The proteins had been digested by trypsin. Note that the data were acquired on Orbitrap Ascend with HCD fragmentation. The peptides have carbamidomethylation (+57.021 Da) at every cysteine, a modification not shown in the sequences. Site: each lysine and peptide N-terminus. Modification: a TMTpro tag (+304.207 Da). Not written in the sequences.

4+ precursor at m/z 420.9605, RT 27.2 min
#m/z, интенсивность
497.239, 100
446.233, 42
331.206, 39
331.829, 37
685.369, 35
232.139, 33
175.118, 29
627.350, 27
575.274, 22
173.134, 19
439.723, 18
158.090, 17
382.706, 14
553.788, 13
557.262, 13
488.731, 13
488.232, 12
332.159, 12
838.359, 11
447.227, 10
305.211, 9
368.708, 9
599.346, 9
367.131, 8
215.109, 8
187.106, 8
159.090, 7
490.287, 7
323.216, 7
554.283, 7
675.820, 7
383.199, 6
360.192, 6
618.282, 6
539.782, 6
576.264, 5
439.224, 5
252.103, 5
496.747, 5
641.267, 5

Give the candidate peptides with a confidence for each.
AGGHHNDLEDVGR
Est. probability: 99%

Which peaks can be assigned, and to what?
158.09 is y1-NH3, 175.12 is y1, 215.11 is y4-NH3(2+), 232.14 is y2, 305.21 is tag ion, 331.21 is y3, 331.83 is b7(3+), 367.13 is internal HND, 382.71 is b5(2+), 439.72 is b6(2+), 446.23 is y4, 488.23 is b7-H2O(2+), 488.73 is b7-NH3(2+), 490.29 is b3, 497.24 is b7(2+), 553.79 is b8(2+), 557.26 is y5-H2O, 575.27 is y5, 627.35 is b4, 675.82 is b10(2+)